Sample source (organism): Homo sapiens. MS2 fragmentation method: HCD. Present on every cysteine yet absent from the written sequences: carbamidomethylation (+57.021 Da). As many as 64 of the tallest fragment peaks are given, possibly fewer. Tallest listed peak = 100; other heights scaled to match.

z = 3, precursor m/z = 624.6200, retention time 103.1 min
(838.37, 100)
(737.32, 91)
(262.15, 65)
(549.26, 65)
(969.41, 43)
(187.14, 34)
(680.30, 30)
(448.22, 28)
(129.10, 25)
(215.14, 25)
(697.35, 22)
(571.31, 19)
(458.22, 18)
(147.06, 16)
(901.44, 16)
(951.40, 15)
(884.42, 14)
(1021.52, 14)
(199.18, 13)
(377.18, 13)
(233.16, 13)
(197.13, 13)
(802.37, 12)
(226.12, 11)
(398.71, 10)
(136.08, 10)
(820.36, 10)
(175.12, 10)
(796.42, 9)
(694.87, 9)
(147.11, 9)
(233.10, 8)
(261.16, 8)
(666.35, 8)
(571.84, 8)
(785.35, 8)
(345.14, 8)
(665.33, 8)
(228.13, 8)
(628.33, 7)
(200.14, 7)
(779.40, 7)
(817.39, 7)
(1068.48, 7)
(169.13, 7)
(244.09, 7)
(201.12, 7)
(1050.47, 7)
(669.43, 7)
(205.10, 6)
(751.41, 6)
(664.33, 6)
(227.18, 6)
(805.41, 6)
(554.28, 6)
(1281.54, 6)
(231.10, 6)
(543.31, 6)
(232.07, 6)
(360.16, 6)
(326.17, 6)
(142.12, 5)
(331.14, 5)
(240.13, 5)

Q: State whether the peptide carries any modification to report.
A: Yes. Mods: oxidation on M9.

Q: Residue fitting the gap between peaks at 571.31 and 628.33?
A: The spacing comes out at 57.02. That corresponds to glycine (G), residue mass 57.02.

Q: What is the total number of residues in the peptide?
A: 17 residues in total.

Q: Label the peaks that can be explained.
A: y1+ at 175.12 | a2+ at 187.14 | b2-H2O+ at 197.13 | internal-NI-CO at 200.14 | internal-MT-CO at 205.10 | b2+ at 215.14 | internal-NI at 228.13 | internal-TE at 231.10 | internal-MT at 233.10 | internal-EN at 244.09 | y2+ at 262.15 | b3-H2O+ at 326.17 | internal-IGC at 331.14 | y3+ at 377.18 | y4+ at 448.22 | b4+ at 458.22 | a5+ at 543.31 | y5+ at 549.26 | b5-NH3+ at 554.28 | b5+ at 571.31 | b6+ at 628.33 | y6+ at 680.30 | y7+ at 737.32 | y8-H2O+ at 820.36 | y8+ at 838.37

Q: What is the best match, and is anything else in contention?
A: {"ITENIGCVM[Oxidation]TGMTADSR": 0.99}

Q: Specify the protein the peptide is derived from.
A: Proteasome subunit alpha type-6 (PSMA6, P60900), residues 72 to 88.

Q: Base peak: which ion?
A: The identity of the m/z 838.37 peak is y8+: the last 8 residues (TGMTADSR), charge 1+.

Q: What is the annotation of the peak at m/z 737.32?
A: The peak at m/z 737.32 belongs to y7+, i.e. the last 7 residues (GMTADSR), charge 1+.

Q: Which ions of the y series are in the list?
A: y1, y2, y3, y4, y5, y6, y7 and y8.